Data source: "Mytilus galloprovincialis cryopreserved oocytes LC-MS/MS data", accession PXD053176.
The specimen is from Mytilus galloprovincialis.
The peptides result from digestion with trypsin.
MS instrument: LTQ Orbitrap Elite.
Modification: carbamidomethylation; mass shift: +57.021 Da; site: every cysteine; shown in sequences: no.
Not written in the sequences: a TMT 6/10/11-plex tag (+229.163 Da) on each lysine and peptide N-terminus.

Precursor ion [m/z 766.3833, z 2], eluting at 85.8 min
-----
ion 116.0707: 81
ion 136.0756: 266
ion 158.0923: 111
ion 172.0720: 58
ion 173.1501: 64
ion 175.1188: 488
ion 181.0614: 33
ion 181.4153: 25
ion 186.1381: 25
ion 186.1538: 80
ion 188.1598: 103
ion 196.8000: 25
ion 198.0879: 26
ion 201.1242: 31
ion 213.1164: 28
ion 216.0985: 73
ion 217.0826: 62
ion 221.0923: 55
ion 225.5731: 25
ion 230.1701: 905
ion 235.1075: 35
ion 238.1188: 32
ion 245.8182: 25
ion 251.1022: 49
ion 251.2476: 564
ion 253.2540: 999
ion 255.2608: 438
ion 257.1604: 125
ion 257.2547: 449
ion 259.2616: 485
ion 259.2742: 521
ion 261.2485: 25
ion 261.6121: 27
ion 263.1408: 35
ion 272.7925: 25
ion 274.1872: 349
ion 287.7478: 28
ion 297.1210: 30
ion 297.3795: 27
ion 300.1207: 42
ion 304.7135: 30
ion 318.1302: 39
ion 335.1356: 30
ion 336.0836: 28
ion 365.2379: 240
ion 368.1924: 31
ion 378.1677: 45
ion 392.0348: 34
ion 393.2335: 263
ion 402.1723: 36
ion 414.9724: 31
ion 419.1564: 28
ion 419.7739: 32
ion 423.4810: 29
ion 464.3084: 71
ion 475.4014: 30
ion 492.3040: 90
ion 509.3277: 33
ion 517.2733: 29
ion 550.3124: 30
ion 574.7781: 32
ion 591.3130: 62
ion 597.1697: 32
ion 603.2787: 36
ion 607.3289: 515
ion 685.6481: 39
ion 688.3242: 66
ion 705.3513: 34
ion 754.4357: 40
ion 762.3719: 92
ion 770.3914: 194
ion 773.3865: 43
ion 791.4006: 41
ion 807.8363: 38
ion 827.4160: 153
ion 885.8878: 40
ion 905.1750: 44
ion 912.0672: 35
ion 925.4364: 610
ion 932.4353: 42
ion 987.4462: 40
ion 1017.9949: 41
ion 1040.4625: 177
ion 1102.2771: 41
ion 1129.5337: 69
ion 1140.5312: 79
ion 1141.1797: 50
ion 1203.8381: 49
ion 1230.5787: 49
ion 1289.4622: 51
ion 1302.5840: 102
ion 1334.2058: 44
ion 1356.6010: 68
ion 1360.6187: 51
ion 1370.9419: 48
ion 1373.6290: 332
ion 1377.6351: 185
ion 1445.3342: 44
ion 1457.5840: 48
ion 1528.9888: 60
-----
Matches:
1. YVDYGNTSEVR | 99%
Mass error: +0.2 ppm
Explained intensity: 42%
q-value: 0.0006
Protein match: Tudor domain-containing protein 1/4/6/7 (MGAL_10B084163, A0A8B6FHM3)
Location: 1101-1111
Protein's organism: Mytilus galloprovincialis
Measured neutral mass: 1530.752 Da
Residues the ladder does not order: T7-S8
What each peak is: y(1) +R = 175.1188 | y(2) +V = 274.1872 | y(5) +TSE = 591.3130 | y(6) +N = 705.3513 | y(7) +G = 762.3719 | y(8) +Y = 925.4364 | y(9) +D = 1040.4625 | b(1) +Y = 393.2335 | b(2) +V = 492.3040 | b(3) +D = 607.3289 | b(4) +Y = 770.3914 | b(5) +G = 827.4160 | b(8) +NTS = 1129.5337 | y(1)-NH3 = 158.0923 | y(2)-NH3 = 257.1604 | y(6)-NH3 = 688.3242 | a(1) = 365.2379 | a(2) = 464.3084 | int. TSE-H2O = 300.1207 | int. TSE = 318.1302 | int. YGN = 335.1356 | int. VDY = 378.1677 | Y immonium = 136.0756 | tag ion = 230.1701